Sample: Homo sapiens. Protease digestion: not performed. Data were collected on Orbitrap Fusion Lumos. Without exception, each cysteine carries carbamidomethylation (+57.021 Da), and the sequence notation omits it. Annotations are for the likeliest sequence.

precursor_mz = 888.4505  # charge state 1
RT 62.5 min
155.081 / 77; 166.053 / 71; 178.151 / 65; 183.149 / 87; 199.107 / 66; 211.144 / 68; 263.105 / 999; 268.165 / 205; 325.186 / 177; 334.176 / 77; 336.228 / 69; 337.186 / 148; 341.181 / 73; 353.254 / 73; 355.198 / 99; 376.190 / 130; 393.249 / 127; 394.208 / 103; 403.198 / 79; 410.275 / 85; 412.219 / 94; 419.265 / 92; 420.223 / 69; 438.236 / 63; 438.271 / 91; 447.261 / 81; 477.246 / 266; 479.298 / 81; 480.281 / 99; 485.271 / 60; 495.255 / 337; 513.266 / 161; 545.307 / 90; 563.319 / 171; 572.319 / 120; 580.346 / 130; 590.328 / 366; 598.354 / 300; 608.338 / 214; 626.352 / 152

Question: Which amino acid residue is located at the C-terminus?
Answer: Methionine, i.e. M.

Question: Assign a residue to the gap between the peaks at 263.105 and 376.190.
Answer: The gap amounts to 113.085; the matching residue is leucine or isoleucine (L/I) at residue mass 113.084.

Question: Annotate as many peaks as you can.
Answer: 155.08 (b2); 166.05 (y1); 183.15 (int PL-CO); 199.11 (y2-CH4SO); 211.14 (int PL); 263.11 (y2); 268.17 (b3); 325.19 (b4); 355.20 (int PLGS); 376.19 (y3); 394.21 (b5-H2O); 412.22 (b5); 485.27 (a6); 495.26 (b6-H2O); 513.27 (b6); 598.35 (a7); 608.34 (b7-H2O); 626.35 (b7)

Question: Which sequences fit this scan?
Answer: GPLGSTIPM(ox)
Probability correct: 99%